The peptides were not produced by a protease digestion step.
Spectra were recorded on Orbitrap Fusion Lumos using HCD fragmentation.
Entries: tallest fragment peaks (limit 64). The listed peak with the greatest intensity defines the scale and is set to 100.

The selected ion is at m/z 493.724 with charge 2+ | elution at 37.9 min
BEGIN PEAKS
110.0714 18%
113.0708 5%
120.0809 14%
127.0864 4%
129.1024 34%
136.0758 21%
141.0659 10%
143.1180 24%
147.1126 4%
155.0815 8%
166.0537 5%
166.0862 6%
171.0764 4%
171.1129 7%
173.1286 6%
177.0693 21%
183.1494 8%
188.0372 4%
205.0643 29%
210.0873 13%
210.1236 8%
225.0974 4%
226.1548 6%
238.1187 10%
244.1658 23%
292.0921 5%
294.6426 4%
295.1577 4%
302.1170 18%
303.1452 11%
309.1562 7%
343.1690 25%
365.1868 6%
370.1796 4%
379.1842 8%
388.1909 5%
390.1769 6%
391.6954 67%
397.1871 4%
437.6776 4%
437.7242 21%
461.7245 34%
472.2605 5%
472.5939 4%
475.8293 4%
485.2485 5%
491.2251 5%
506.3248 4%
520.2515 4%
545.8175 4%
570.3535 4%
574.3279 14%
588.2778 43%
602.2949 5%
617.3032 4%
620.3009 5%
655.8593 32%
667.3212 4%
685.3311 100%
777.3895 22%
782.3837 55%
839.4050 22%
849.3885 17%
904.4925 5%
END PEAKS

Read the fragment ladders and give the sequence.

Converting the precursor at m/z 493.724 (2+) to neutral mass gives 985.433 Da.

y series read C-terminus first; origin at water plus a proton (19.018):
y1 166.0862: +147.0684 = F
y2 303.1452: +137.0590 = H
y3 390.1769: +87.0317 = S
y4 491.2251: +101.0482 = T
y5 588.2778: +97.0527 = P
y6 685.3311: +97.0533 = P
y7 782.3837: +97.0526 = P
y8 839.4050: +57.0213 = G
From the final y ion to the full peptide (MH+): 147.04 = M(+15.99)

b series (read from the N-terminus; start 1.007, a proton):
b2 205.0643: +204.0570 = a gap, perhaps C + T, or G + M(+15.99)
b3 302.1170: +97.0527 = P

Calculated mass 985.433 Da; matched peptide M[+15.9949]GPPPTSHF.

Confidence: very high, 99%
Peaks accounted for:
| m/z | ion |
|---|---|
| 166.0862 | y(1) |
| 303.1452 | y(2) |
| 390.1769 | y(3) |
| 491.2251 | y(4) |
| 588.2778 | y(5) |
| 294.6426 | y(5)²⁺ |
| 685.3311 | y(6) |
| 343.1690 | y(6)²⁺ |
| 782.3837 | y(7) |
| 391.6954 | y(7)²⁺ |
| 839.4050 | y(8) |
| 205.0643 | b(2) |
| 302.1170 | b(3) |
| 667.3212 | y(6)-H2O |
| 141.0659 | b(2)-CH4SO |
| 238.1187 | b(3)-CH4SO |
| 620.3009 | b(7)-CH4SO |
| 177.0693 | a(2) |
| 461.7245 | p-CH4SO²⁺ |
| 127.0864 | internal GP-CO |
| 155.0815 | internal GP |
| 225.0974 | internal SH |
| 520.2515 | internal PPTSH |
| 617.3032 | internal PPPTSH |
| 110.0714 | imm H |
| 120.0809 | imm F |